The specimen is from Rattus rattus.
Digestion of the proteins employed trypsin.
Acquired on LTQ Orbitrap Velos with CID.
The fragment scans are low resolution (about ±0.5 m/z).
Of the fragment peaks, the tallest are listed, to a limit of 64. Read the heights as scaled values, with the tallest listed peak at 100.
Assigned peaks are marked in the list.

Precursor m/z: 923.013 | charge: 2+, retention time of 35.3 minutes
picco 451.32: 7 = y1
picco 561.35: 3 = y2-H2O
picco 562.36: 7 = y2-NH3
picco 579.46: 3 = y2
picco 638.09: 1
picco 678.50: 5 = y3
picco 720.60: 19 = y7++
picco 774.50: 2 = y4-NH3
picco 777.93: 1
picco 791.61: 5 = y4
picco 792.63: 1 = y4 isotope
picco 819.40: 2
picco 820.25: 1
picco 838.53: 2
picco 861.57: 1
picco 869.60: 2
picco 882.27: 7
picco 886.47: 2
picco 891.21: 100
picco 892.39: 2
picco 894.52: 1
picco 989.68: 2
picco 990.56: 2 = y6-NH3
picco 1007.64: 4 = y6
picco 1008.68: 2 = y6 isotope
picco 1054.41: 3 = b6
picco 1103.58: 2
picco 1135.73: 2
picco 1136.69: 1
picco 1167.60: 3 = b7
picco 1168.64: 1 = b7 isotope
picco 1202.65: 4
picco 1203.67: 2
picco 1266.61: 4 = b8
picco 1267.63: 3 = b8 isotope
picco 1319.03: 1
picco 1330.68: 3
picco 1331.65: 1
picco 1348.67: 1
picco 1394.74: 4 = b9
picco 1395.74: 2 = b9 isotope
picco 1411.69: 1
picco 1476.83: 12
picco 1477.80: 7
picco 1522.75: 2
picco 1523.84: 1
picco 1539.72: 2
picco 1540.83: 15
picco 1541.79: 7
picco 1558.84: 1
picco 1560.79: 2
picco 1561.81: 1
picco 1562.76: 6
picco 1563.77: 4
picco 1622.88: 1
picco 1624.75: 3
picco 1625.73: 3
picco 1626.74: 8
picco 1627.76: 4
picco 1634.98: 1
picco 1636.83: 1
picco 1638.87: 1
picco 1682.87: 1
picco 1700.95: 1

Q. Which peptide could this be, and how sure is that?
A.
1) [Acetyl]-TM[Oxidation]DK[iTRAQ8plex]SELVQK[iTRAQ8plex] (confident, 99%)

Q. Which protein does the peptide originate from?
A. 14-3-3 protein beta/alpha (Ywhab, P35213, Rattus norvegicus), residues 2 to 11.

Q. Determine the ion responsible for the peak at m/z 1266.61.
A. The ion at m/z 1266.61 is b8, corresponding to the first 8 residues (TMDKSELV), charge 1+.

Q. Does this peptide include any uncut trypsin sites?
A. 1 missed, following K4.

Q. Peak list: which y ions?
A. y1, y2, y3, y4, y6 and y7.